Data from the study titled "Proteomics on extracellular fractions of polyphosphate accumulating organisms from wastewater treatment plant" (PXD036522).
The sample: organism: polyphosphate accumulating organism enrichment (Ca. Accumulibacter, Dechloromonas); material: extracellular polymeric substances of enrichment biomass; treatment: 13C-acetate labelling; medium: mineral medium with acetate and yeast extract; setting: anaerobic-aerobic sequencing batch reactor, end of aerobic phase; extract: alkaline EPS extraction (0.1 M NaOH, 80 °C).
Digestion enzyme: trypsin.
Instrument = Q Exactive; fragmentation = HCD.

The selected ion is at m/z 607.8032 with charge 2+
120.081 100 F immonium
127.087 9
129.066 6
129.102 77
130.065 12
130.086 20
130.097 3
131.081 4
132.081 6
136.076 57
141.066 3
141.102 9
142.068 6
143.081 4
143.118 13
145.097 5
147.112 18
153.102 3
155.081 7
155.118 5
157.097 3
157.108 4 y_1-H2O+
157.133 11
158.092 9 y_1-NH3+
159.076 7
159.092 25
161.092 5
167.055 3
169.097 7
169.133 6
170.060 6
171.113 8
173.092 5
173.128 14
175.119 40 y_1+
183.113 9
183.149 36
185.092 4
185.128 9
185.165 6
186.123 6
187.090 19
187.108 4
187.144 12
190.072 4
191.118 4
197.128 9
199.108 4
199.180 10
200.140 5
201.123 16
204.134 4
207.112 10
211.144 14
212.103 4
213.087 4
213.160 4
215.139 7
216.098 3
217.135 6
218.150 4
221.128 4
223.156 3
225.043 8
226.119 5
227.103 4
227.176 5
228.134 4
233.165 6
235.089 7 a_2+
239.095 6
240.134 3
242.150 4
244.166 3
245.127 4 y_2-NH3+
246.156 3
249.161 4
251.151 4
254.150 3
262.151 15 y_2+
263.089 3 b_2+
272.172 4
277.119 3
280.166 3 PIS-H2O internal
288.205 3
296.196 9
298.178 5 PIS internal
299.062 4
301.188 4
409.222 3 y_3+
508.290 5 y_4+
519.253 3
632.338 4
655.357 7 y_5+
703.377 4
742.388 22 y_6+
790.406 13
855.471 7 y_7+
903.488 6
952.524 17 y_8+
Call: MMPISFVFSR [highly likely, 90%]
Modifications: none | Elemental formula: C56H87N13O13S2 | Precursor mass error: -5.7 ppm | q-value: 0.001 | Observed mass: 1213.592 Da | Order not fixed by the main ion series: none